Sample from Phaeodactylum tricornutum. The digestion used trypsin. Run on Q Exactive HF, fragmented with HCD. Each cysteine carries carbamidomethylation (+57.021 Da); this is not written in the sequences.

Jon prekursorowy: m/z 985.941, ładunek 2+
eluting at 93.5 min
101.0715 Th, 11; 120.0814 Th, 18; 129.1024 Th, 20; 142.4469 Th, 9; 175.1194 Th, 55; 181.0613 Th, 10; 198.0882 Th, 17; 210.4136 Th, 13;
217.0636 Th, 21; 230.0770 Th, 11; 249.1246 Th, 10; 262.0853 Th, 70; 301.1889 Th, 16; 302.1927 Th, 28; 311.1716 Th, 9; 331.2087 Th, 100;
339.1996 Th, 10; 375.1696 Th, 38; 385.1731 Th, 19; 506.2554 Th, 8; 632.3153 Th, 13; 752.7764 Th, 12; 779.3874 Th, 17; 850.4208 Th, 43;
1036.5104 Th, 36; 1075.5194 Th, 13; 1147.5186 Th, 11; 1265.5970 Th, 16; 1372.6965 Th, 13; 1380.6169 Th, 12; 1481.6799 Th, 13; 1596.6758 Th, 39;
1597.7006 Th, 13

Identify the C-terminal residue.
R, arginine.

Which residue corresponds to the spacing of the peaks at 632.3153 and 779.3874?
The step is 147.0721; phenylalanine (F) has residue mass 147.0684 and matches it.

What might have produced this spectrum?
M(ox)NIDTDTQWAFWDGVR [0.99]

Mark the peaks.
mz,ion
175.1194,y1
331.2087,y3
632.3153,y5
779.3874,y6
850.4208,y7
1265.5970,y10
1481.6799,y12
262.0853,b2
375.1696,b3
198.0882,b2-CH4SO
311.1716,b3-CH4SO
101.0715,imm Q
120.0814,imm F